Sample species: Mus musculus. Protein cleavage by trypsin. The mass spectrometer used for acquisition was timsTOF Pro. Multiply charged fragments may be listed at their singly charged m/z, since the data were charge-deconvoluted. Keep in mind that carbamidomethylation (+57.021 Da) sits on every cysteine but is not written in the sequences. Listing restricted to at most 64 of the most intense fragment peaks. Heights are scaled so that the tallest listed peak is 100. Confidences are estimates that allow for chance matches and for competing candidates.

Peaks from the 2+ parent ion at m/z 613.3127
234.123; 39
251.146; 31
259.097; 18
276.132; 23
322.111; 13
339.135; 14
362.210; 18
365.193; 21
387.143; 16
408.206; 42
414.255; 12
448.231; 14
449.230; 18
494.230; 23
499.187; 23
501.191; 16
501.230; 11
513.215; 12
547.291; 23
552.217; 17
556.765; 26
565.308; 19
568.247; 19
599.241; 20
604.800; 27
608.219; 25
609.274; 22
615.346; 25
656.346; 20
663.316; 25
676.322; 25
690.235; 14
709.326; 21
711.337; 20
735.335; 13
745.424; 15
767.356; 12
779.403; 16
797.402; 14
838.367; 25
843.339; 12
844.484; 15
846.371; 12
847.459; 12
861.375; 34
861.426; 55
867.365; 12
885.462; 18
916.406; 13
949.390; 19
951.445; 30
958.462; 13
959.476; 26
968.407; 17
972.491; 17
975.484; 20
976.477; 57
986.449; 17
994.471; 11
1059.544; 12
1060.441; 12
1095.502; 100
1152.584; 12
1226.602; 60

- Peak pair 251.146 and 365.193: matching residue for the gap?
  A gap of 114.047 fits asparagine (N), residue mass 114.043.

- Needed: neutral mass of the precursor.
  Multiplying (m/z − 1.00728) by 2 gives a neutral mass of 1224.611 Da.

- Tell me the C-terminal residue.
  Lysine, symbol K.

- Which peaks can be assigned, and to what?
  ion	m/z
y(7)	861.43
y(8) +N	975.48
y(9)++ +H	556.77
b(2) +LH	251.15
b(3) +N	365.19
b(5) +SI	565.31
b(8) +QEE	951.45
y(8)-NH3	958.46
y(9)-NH3	1095.50
b(5)-H2O	547.29
p-NH3++	604.80

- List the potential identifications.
  LHNSIQEEQK 98%

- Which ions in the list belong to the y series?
  y7, y8 and y9.

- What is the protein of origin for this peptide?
  Sperm-associated microtubule inner protein 4 (Spmip4, Q9D5Y0), residues 555 to 564.